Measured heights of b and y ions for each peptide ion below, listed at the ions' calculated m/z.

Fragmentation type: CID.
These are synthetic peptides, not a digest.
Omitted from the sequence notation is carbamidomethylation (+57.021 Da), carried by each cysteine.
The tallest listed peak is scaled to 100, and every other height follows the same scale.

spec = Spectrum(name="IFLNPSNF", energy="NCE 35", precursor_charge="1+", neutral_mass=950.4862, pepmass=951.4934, peakList={280.129: (3, "y2"), 367.161: (3, "y3"), 374.244: (2, "b3"), 464.214: (100, "y4"), 488.287: (13, "b4"), 578.257: (31, "y5"), 585.340: (5, "b5"), 672.372: (10, "b6"), 691.341: (14, "y6"), 786.414: (49, "b7"), 838.409: (4, "y7")})

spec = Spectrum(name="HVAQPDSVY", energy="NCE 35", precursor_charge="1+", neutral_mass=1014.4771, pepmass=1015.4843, peakList={308.172: (2, "b3"), 368.182: (1, "y3"), 436.230: (42, "b4"), 580.261: (46, "y5"), 648.310: (19, "b6"), 708.320: (8, "y6"), 735.342: (17, "b7"), 779.357: (7, "y7"), 834.410: (100, "b8"), 878.425: (2, "y8")})

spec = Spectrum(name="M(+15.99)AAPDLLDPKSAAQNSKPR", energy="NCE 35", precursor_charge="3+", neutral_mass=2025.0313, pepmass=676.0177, peakList={219.080: (4, "b2"), 290.117: (5, "b3"), 592.331: (10, "y11^2"), 649.326: (2, "b13^2"), 706.386: (3, "y13^2"), 762.928: (3, "y14^2"), 820.442: (2, "y15^2"), 843.392: (4, "b8"), 868.968: (100, "y16^2"), 904.487: (15, "y17^2"), 940.005: (1, "y18^2"), 940.444: (1, "b9"), 1183.654: (2, "y11")})

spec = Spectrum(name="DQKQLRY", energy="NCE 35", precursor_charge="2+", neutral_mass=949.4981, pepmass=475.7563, peakList={182.081: (7, "y1"), 244.093: (14, "b2"), 338.182: (16, "y2"), 354.214: (28, "y5^2"), 372.188: (4, "b3"), 385.219: (40, "b6^2"), 418.243: (100, "y6^2"), 451.266: (26, "y3"), 500.246: (7, "b4"), 579.325: (65, "y4"), 613.330: (2, "b5"), 707.420: (39, "y5"), 769.432: (4, "b6")})